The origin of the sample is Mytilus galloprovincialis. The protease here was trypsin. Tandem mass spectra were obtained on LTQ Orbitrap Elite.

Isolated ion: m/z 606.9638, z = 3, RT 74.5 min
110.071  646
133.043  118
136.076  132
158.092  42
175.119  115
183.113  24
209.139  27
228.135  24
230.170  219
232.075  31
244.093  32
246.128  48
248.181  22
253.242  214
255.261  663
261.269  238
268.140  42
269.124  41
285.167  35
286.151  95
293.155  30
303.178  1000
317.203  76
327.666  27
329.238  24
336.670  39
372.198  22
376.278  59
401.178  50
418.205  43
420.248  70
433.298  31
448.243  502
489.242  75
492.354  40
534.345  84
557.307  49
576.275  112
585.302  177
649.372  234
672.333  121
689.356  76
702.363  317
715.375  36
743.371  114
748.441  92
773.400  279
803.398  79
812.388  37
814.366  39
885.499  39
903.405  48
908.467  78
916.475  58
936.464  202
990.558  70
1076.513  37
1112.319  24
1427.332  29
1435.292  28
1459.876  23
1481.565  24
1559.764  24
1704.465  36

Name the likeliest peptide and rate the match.
[+229.1629]-SMHSAC[+57.0215]LNLSAN[+0.9840]QR
ID confidence: 99%

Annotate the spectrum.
{"303.178": "y2+", "110.071": "H immonium", "448.243": "b2+", "230.170": "cleaved tag", "585.302": "b3+", "672.333": "b4+", "133.043": "C(cam) immonium", "175.119": "y1+", "743.371": "b5+", "576.275": "y5+", "286.151": "y2-NH3+", "803.398": "y7+", "689.356": "y6+", "317.203": "b1+", "489.242": "y4+", "420.248": "a2+", "401.178": "y3-NH3+", "557.307": "a3+", "903.405": "b6+", "418.205": "y3+", "158.092": "y1-NH3+", "336.670": "b4++", "1076.513": "y9+", "715.375": "a5+", "285.167": "y2-H2O+", "244.093": "internal N[+0.9840]Q", "232.075": "internal AC[+57.0215]", "293.155": "b3++", "327.666": "b4-H2O++", "228.135": "internal LN"}